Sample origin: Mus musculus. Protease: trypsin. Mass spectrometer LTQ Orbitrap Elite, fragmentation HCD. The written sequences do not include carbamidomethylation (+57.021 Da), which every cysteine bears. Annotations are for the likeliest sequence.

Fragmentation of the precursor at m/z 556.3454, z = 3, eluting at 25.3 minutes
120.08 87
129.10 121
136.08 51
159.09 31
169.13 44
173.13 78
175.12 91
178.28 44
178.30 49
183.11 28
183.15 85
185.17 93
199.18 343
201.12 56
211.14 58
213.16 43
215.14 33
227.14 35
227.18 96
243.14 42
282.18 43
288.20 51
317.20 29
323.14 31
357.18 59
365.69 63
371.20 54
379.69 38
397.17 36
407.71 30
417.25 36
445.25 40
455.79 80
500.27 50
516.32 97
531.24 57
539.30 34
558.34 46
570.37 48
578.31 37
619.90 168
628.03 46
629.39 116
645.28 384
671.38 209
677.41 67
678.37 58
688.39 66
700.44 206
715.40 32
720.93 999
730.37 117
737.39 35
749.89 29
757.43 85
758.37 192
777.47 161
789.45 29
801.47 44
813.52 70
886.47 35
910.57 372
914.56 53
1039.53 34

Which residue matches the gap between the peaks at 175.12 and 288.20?
The spacing comes out at 113.08. That corresponds to leucine or isoleucine (L/I), residue mass 113.08.

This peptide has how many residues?
It contains 14 residues.

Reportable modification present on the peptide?
No modifications to list.

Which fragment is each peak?
| m/z | ion |
|---|---|
| 175.12 | y1+ |
| 288.20 | y2+ |
| 570.37 | y9++ |
| 619.90 | y10++ |
| 677.41 | y11++ |
| 720.93 | y12++ |
| 777.47 | y13++ |
| 227.18 | b2+ |
| 910.57 | b8+ |
| 455.79 | b8++ |
| 199.18 | a2+ |
| 173.13 | IS-CO internal |
| 183.11 | IS-H2O internal |
| 185.17 | VL-CO internal |
| 201.12 | IS internal |
| 213.16 | VL internal |

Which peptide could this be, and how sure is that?
1. IISDVLIREQLVLR [secure]
Likely also present: RDVCNIPLAIVELR, 3+, precursor 556.65. Ions: b3+ 371.20, y3+ 417.25, y4+ 516.32, b4+ 531.24, b5+ 645.28, y6+ 700.44, b6+ 758.37, y7+ 813.52